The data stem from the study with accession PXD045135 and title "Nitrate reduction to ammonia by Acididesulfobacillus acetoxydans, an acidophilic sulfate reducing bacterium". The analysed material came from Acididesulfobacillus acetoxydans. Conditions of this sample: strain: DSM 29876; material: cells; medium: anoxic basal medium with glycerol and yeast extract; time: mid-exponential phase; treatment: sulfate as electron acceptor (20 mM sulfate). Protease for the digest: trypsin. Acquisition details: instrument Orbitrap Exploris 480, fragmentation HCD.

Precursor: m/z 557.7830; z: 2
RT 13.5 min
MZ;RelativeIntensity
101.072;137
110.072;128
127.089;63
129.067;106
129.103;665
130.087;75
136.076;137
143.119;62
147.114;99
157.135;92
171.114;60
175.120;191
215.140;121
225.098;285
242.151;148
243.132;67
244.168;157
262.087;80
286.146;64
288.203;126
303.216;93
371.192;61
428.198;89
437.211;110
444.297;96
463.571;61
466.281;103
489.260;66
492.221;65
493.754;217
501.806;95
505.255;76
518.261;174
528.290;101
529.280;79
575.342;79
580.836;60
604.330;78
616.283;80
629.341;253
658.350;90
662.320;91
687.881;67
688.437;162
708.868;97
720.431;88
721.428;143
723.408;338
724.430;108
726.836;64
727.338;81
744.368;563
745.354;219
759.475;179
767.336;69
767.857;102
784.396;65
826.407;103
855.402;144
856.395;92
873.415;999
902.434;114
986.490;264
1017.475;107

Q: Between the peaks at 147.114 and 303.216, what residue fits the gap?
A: The interval measures 156.102 and matches arginine (R), residue mass 156.101.

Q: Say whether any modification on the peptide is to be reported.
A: No, none.

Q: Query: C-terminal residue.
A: Lysine [K].

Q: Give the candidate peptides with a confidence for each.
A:
* GAIEDYYRK, secure

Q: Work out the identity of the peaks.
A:
y1	147.11
y2	303.22
y3	466.28
y4	629.34
y5	744.37
y6	873.42
y6++	437.21
y7	986.49
y7++	493.75
b2	129.07
b3	242.15
b4	371.19
y1-H2O	129.10
y1-NH3	130.09
y5-NH3	727.34
y6-H2O	855.40
y6-NH3	856.40
a2	101.07
imm(Y)	136.08

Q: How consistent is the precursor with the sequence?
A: Theoretical m/z = 557.7800, thus error = +5.4 ppm.

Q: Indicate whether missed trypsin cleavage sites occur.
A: The sequence shows 1: after R8.